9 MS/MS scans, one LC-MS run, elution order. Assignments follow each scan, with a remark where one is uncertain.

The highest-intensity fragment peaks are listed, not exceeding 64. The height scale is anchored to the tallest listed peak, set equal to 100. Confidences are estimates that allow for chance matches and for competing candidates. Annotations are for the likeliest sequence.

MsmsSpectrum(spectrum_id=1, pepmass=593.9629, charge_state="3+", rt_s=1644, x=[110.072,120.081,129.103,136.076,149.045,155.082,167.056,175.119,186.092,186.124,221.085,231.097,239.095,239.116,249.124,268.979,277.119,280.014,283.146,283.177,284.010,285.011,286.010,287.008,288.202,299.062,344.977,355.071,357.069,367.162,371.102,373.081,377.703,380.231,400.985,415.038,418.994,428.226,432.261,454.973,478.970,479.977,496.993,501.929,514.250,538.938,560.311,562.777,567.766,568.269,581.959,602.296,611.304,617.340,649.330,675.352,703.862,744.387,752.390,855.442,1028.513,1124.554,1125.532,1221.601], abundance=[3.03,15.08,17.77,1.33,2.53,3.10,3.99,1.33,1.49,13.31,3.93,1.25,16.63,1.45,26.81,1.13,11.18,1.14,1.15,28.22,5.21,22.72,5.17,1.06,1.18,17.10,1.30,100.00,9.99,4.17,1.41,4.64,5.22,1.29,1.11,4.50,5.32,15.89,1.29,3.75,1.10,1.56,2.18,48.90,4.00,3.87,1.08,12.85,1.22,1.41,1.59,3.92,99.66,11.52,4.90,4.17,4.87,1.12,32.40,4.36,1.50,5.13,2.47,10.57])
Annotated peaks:
175.119  y1+ +R
432.261  y4+ +VGT
617.340  y6+ +GQ
377.703  y7++ +H
855.442  y8+ +T
428.226  y8++
514.250  y10++ +GD
1124.554  y11+ +P
562.777  y11++
1221.601  y12+ +P
611.304  y12++
675.352  y13++ +K
703.862  y14++ +G
752.390  y15++ +P
501.929  y15+++
277.119  b2+ +FE
602.296  y12-H2O++
249.124  a2+
155.082  PG internal
186.124  GK internal
239.116  TH internal
283.177  PGK internal
367.162  PPGD internal
380.231  PGKP internal
110.072  imm(H)
120.081  imm(F)
Putative peptide: FEPGKPPGDTHGQVGTR, confident, 99%

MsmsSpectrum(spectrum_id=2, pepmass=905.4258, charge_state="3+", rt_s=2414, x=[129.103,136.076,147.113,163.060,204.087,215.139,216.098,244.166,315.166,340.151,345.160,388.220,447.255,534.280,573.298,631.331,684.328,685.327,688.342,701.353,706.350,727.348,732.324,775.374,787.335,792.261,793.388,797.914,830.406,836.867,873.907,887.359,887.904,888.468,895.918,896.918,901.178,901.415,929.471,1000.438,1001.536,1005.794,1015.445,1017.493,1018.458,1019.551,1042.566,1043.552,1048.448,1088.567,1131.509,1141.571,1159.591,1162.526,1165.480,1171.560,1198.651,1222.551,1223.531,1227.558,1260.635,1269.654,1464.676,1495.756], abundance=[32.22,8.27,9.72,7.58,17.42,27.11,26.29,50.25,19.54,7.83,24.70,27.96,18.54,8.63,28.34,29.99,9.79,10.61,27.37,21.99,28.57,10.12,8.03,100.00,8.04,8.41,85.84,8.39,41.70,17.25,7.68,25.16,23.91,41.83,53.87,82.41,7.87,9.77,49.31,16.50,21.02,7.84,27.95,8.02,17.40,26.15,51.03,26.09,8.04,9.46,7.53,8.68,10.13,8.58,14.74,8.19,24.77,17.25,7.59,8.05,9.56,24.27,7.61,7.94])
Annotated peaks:
147.113  y1+ +K
388.220  y4+ +GPS
573.298  y6+ +GQ
701.353  y7+ +Q
830.406  y8+ +E
929.471  y9+ +V
1042.566  y10+ +I
1198.651  y12+ +GV
1015.445  b9+
787.335  b15++
836.867  b16++ +V
129.103  y1-H2O+
684.328  y7-NH3+
793.388  y16-NH3++
216.098  SGA internal
136.076  imm(Y)
Putative peptide: EHYLSGAQEPDSMAGVIVEQGQGPSK, fairly confident, 90%

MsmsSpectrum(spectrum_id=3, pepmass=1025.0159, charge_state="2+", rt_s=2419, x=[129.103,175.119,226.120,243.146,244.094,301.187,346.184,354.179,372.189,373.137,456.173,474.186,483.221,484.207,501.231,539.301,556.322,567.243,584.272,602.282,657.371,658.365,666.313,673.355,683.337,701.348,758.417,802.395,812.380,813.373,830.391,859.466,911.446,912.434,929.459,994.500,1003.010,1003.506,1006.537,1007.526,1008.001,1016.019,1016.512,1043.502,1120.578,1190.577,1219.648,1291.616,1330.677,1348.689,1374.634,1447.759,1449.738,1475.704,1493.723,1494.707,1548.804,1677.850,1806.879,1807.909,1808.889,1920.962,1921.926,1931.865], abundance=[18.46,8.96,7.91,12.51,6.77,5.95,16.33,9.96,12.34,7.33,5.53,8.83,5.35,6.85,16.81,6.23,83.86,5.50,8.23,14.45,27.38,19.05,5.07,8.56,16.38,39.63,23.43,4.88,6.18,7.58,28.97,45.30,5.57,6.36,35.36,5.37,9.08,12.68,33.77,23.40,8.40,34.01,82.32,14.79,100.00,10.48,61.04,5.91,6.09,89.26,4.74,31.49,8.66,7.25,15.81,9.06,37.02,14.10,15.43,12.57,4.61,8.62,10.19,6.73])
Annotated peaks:
175.119  y1+ +R
346.184  y3+ +GN
556.322  y5+ +PL
657.371  y6+ +T
758.417  y7+ +T
859.466  y8+ +T
1006.537  y9+ +F
1120.578  y10+ +N
1219.648  y11+ +V
1348.689  y12+ +E
1447.759  y13+ +V
1548.804  y14+ +T
1677.850  y15+ +E
1806.879  y16+ +E
243.146  b2+ +KN
372.189  b3+ +E
501.231  b4+ +E
602.282  b5+ +T
701.348  b6+ +V
830.391  b7+ +E
929.459  b8+ +V
1043.502  b9+ +N
1190.577  b10+ +F
1291.616  b11+ +T
1493.723  b13+ +TT
539.301  y5-NH3+
1330.677  y12-H2O+
226.120  b2-NH3+
354.179  b3-H2O+
483.221  b4-H2O+
484.207  b4-NH3+
584.272  b5-H2O+
683.337  b6-H2O+
812.380  b7-H2O+
911.446  b8-H2O+
912.434  b8-NH3+
1475.704  b13-H2O+
673.355  a6+
802.395  a7+
1016.019  precursor-H2O++
1016.512  precursor-NH3++
244.094  NE internal
373.137  NEE internal
474.186  NEET internal
Putative peptide: KNEETVEVNFTTTPLGNR, confident, 99%

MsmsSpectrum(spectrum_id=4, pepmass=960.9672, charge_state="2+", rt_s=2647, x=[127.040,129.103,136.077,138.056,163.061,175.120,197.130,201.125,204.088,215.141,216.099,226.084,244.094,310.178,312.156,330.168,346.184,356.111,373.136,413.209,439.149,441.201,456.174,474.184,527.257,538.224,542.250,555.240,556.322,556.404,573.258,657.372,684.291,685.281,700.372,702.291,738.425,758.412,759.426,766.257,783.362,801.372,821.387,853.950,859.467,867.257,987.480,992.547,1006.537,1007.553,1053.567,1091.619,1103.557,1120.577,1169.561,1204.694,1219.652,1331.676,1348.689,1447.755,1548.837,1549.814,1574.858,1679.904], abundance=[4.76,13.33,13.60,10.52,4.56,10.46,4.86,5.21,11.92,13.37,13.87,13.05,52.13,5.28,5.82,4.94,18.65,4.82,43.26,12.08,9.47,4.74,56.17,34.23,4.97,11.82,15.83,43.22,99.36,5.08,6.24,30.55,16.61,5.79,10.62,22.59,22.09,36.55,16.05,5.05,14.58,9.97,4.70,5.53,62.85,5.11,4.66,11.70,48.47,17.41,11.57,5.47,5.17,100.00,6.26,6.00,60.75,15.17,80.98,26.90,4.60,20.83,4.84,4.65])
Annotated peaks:
175.120  y1+ +R
346.184  y3+ +GN
556.322  y5+ +PL
657.372  y6+ +T
758.412  y7+ +T
859.467  y8+ +T
1006.537  y9+ +F
1120.577  y10+ +N
1219.652  y11+ +V
1348.689  y12+ +E
1447.755  y13+ +V
244.094  b2+ +NE
373.136  b3+ +E
474.184  b4+ +T
573.258  b5+ +V
702.291  b6+ +E
801.372  b7+ +V
1103.557  y10-NH3+
1331.676  y12-NH3+
226.084  b2-H2O+
356.111  b3-NH3+
456.174  b4-H2O+
555.240  b5-H2O+
684.291  b6-H2O+
685.281  b6-NH3+
783.362  b7-H2O+
216.099  a2+
201.125  TV internal
312.156  ETV-H2O internal
330.168  ETV internal
Putative peptide: NEETVEVNFTTTPLGNR, confident, 99%

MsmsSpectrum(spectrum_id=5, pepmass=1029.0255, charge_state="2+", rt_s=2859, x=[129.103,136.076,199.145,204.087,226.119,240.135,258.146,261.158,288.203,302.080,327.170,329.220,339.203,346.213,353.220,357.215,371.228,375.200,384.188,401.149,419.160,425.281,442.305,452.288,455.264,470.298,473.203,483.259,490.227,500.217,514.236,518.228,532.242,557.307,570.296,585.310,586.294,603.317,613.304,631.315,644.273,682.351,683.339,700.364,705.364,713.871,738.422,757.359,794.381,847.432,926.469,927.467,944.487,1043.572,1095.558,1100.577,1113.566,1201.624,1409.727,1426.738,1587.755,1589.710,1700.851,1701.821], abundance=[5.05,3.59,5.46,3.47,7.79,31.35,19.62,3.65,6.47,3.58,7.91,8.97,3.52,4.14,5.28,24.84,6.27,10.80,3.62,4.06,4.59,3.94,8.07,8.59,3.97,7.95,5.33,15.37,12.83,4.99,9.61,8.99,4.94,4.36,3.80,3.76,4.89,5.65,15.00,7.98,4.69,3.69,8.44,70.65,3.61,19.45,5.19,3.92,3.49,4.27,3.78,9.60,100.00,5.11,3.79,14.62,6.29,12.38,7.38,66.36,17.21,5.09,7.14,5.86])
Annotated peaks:
261.158  y2+ +NK
375.200  y3+ +N
490.227  y4+ +D
603.317  y5+ +L
700.364  y6+ +P
847.432  y7+ +F
944.487  y8+ +P
1100.577  y10+ +GV
1201.624  y11+ +T
1587.755  y14+ +C[Carbamidomethyl]PQ[Deamidated]
794.381  y14++
1700.851  y15+ +L
258.146  b3+ +GTV
357.215  b4+ +V
470.298  b5+ +L
1113.566  b11+
129.103  y1-H2O+
473.203  y4-NH3+
682.351  y6-H2O+
683.339  y6-NH3+
926.469  y8-H2O+
927.467  y8-NH3+
705.364  y13-H2O++
240.135  b3-H2O+
339.203  b4-H2O+
452.288  b5-H2O+
1095.558  b11-H2O+
329.220  a4+
442.305  a5+
199.145  VV internal
455.264  PFPL internal
500.217  LC[Carbamidomethyl]PQ[Deamidated] internal
570.296  PFPLD internal
Putative peptide: GTVVLC[Carbamidomethyl]PQ[Deamidated]TGVPFPLDNNK, leaning, 80% / GTVVLC[Carbamidomethyl]PQTGVPFPLDNNK at M+1, doubtful, 15%

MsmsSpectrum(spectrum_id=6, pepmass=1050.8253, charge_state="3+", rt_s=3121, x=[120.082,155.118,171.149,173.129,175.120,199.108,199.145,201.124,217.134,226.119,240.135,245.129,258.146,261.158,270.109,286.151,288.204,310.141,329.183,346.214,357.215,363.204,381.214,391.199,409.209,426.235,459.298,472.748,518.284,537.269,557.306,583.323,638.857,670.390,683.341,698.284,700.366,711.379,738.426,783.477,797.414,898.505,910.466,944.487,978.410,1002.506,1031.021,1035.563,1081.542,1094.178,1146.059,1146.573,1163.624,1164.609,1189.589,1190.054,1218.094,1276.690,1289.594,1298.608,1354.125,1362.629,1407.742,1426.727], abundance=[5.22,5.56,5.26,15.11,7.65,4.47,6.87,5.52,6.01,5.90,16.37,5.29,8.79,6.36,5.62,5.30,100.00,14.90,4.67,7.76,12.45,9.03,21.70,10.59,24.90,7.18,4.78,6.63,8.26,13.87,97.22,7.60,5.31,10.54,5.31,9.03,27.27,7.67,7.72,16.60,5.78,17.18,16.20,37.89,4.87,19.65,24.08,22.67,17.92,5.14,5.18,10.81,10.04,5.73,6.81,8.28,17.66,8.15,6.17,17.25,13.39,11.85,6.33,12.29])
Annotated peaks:
175.120  y1+ +R
288.204  y2+ +L
557.306  y5+ +PGD
670.390  y6+ +I
783.477  y7+ +L
898.505  y8+ +D
1035.563  y9+ +H
518.284  y9++
1163.624  y10+ +Q
638.857  y11++ +L
1407.742  y12+ +M
797.414  y13++ +W
910.466  y15++ +PE
1002.506  y17++ +PS
1031.021  y18++ +G
1081.542  y19++ +T
1146.059  y20++ +E
1189.589  y21++ +S
1218.094  y22++ +G
1289.594  y23-NH3++
310.141  b3-H2O+
409.209  b4-H2O+
537.269  b5-H2O+
698.284  b6-NH3+
199.108  a2+
173.129  TV-CO internal
201.124  TV internal
270.109  PGD internal
329.183  TVQ internal
426.235  PTVQ internal
Putative peptide: EPTVQC[Carbamidomethyl]GSETGPSPEWMLQHDLIPGDLR at M+1, leaning, 80% / EPTVQ[Deamidated]C[Carbamidomethyl]GSETGPSPEWMLQHDLIPGDLR, doubtful, 10%

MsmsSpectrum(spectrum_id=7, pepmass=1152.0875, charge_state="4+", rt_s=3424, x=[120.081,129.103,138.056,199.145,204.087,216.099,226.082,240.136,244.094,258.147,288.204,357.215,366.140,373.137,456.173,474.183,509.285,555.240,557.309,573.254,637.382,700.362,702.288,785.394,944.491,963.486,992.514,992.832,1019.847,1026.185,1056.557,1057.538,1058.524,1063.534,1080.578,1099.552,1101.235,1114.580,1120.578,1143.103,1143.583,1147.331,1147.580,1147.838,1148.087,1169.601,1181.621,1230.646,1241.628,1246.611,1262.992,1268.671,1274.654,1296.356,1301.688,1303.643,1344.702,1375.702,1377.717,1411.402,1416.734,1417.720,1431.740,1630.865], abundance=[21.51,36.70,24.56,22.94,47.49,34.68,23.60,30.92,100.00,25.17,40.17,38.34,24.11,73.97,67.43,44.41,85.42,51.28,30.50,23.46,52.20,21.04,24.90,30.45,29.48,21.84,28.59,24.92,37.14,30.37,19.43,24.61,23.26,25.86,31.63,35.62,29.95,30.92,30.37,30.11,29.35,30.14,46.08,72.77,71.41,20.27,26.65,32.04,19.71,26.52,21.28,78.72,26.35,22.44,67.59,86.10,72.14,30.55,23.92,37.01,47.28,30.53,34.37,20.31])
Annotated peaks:
637.382  y5+
1431.740  y12+
1080.578  y28+++
1181.621  y31+++ +TTT
1230.646  y32+++ +F
1268.671  y33+++ +N
1301.688  y34+++ +V
1344.702  y35+++ +E
1377.717  y36+++ +V
1411.402  y37+++ +T
244.094  b2+ +NE
373.137  b3+ +E
474.183  b4+ +T
573.254  b5+ +V
702.288  b6+ +E
1058.524  b28+++
129.103  y1-H2O+
226.082  b2-H2O+
456.173  b4-H2O+
555.240  b5-H2O+
216.099  a2+
1147.331  precursor-H2O++++
1147.580  precursor-NH3++++
120.081  imm(F)
1147.838  precursor-NH3++++ M+1
1148.087  precursor-NH3++++ M+2
Putative peptide: NEETVEVNFTTTPLGNRYMALIQHSTIIGFSQVFEPHQKK at M+1, fairly confident, 85% / something else, doubtful, 15%

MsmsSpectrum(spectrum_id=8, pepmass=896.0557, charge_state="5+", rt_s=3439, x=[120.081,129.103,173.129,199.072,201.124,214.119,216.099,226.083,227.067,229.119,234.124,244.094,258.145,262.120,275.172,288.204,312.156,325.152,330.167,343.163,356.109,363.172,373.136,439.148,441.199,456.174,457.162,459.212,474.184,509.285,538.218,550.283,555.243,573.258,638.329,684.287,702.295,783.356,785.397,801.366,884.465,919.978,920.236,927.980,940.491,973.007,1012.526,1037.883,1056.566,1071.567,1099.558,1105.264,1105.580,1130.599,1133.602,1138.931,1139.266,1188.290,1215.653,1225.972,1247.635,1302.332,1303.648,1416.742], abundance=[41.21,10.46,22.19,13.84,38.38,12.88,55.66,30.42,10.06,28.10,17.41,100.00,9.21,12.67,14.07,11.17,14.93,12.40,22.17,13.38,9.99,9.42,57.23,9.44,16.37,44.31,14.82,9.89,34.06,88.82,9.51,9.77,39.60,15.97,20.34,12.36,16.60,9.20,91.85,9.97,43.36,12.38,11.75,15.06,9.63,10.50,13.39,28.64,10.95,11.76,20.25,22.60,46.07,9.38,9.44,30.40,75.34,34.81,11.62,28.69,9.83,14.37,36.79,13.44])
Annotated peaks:
275.172  y2+ +QK
509.285  y4+ +PH
638.329  y5+ +E
785.397  y6+ +F
884.465  y7+ +V
1012.526  y8+ +Q
1099.558  y9+ +S
550.283  y9++
1303.648  y11+ +GF
1416.742  y12+ +I
927.980  y16++
1037.883  y27+++
1071.567  y28+++ +T
1138.931  y30+++ +TT
1225.972  y32+++ +NF
244.094  b2+ +NE
373.136  b3+ +E
474.184  b4+ +T
573.258  b5+ +V
702.295  b6+ +E
801.366  b7+ +V
129.103  y1-H2O+
258.145  y2-NH3+
226.083  b2-H2O+
227.067  b2-NH3+
356.109  b3-NH3+
456.174  b4-H2O+
457.162  b4-NH3+
555.243  b5-H2O+
684.287  b6-H2O+
783.356  b7-H2O+
216.099  a2+
173.129  TV-CO internal
201.124  TV internal
214.119  VN internal
229.119  VE internal
234.124  NF-CO internal
262.120  NF internal
312.156  ETV-H2O internal
325.152  EVN-H2O internal
330.167  ETV internal
343.163  EVN internal
459.212  EETV internal
120.081  imm(F)
1139.266  y30+++ M+1
Putative peptide: NEETVEVNFTTTPLGNRYMALIQHSTIIGFSQVFEPHQK, confident, 99%

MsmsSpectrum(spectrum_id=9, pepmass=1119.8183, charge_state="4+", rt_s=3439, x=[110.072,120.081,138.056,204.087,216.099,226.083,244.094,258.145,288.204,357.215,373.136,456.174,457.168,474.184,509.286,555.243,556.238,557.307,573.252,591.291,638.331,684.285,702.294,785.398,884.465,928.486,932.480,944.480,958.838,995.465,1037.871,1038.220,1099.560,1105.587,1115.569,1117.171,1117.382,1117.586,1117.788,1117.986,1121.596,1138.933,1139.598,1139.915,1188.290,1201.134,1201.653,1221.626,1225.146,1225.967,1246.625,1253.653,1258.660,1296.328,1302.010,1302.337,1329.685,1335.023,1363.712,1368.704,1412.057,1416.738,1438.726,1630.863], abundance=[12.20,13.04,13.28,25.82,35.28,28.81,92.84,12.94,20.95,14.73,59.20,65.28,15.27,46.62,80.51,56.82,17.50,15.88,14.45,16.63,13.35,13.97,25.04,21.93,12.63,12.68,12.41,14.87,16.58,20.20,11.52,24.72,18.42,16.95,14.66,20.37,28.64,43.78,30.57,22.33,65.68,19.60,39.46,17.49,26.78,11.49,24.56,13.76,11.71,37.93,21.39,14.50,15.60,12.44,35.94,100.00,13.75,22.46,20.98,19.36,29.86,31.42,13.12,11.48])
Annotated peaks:
509.286  y4+
638.331  y5+ +E
785.398  y6+ +F
884.465  y7+ +V
1099.560  y9+ +SQ
1246.625  y10+ +F
1416.738  y12+ +IG
1630.863  y14+ +TI
1037.871  y27+++
1138.933  y30+++ +TTT
1225.967  y32+++ +NF
1302.010  y34+++ +EV
1335.023  y35+++ +V
1368.704  y36+++ +T
244.094  b2+ +NE
373.136  b3+ +E
474.184  b4+ +T
573.252  b5+ +V
702.294  b6+ +E
258.145  y2-NH3+
226.083  b2-H2O+
456.174  b4-H2O+
555.243  b5-H2O+
684.285  b6-H2O+
216.099  a2+
1115.569  precursor-NH3++++
110.072  imm(H)
120.081  imm(F)
1302.337  y34+++ M+1
Putative peptide: NEETVEVNFTTTPLGNRYMALIQHSTIIGFSQVFEPHQK, fairly confident, 90%

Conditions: The material is from Homo sapiens. Proteins were proteolysed with trypsin. Precursor fragmentation: HCD.